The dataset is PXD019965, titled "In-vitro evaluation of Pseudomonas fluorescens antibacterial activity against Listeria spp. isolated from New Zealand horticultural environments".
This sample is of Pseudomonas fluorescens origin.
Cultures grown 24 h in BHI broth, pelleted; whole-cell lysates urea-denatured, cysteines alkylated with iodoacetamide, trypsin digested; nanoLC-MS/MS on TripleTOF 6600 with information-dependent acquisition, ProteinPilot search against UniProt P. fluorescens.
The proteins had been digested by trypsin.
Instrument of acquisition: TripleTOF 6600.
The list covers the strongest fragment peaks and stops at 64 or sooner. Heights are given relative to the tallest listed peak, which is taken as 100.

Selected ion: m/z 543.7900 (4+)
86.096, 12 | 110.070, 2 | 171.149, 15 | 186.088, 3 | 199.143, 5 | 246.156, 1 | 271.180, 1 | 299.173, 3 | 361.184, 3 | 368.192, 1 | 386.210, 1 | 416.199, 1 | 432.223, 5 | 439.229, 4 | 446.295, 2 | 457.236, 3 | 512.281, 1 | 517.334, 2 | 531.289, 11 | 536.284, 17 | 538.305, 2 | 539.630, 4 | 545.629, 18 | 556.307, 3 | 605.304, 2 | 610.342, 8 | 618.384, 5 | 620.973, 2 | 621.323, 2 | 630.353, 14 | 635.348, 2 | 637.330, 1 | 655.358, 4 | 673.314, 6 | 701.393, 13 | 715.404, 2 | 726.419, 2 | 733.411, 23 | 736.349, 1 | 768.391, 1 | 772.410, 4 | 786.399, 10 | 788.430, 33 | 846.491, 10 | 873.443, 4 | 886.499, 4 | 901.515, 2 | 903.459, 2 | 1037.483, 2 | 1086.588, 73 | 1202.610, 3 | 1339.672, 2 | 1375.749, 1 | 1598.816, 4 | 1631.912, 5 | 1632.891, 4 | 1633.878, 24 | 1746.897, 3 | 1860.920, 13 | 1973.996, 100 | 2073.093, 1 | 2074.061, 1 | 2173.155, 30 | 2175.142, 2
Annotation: immonium L/I = 86.10, immonium H = 110.07, a2 = 171.15, b2 = 199.14, GLQ internal = 299.17, y3 = 439.23, y4 = 536.28, b5-H2O = 556.31, y16+++ = 620.97, y5 = 635.35, y6 = 772.41, y15++ = 873.44, y7 = 903.46, y14 = 1598.82, y16 = 1860.92, y17 = 1974.00, y18 = 2073.09
Rank 1: VVIDFSGRPGLQMHVPYTR (prob. 0.99)
PTMs: none
Chemical formula: C98H154N28O26S
Theoretical neutral mass: 2171.1310 Da
Organism: Pseudomonas fluorescens
Further peaks fit a co-eluting peptide: TSVQAGEIIDTAVLSK, charge 3, m/z 544.63; its peaks: y4 = 446.30, y5 = 517.33, y6 = 618.38, b7 = 673.31, y7 = 733.41, b8 = 786.40, y8 = 846.49